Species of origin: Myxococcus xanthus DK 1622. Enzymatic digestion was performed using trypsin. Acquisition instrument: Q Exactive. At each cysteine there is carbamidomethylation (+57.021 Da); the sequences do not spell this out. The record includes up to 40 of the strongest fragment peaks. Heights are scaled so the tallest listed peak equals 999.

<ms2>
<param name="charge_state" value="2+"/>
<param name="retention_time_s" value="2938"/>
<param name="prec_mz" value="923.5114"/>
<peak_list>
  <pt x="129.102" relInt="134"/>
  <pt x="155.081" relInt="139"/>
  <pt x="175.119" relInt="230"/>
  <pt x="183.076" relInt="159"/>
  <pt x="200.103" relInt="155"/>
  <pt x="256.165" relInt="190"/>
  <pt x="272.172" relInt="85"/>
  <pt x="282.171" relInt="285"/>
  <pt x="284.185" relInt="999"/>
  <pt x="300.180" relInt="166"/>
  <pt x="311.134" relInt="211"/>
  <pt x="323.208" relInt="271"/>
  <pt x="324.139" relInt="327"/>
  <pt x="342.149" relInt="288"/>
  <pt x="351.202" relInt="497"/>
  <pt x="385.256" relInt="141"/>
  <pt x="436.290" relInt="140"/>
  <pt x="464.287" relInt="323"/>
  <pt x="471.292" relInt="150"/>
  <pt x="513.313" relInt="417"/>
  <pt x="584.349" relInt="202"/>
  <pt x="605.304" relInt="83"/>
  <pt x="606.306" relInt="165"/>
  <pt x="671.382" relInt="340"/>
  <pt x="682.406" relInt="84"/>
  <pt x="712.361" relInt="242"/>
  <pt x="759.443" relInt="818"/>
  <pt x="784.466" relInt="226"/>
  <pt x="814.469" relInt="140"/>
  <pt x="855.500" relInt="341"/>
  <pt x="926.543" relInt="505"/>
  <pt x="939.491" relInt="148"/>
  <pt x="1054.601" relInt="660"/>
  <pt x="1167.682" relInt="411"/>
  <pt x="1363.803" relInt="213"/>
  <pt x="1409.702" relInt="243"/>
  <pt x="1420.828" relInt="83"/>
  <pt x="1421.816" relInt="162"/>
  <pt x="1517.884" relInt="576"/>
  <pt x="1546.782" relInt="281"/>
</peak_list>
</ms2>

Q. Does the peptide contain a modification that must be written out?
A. Nope.

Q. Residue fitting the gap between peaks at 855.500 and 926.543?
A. They sit 71.043 apart, and that matches alanine (A) (residue mass 71.037).

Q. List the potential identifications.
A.
1. EAQPGPVIQAALSAPQIR, very strong, 99%

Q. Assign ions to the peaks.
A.
- 175.119: y1 +R
- 513.313: y4 +PQI
- 584.349: y5 +A
- 671.382: y6 +S
- 784.466: y7 +L
- 855.500: y8 +A
- 926.543: y9 +A
- 1054.601: y10 +Q
- 1167.682: y11 +I
- 1363.803: y13 +PV
- 682.406: y13²⁺
- 1420.828: y14 +G
- 1517.884: y15 +P
- 759.443: y15²⁺
- 814.469: y16-H2O²⁺
- 183.076: b2-H2O
- 311.134: b3-H2O
- 155.081: internal PG
- 200.103: internal AQ
- 256.165: internal AAL
- 351.202: internal PGPV
- 464.287: internal PGPVI

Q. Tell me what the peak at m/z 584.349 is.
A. That's y5 at m/z 584.349, in other words the last 5 residues (APQIR), charge 1+.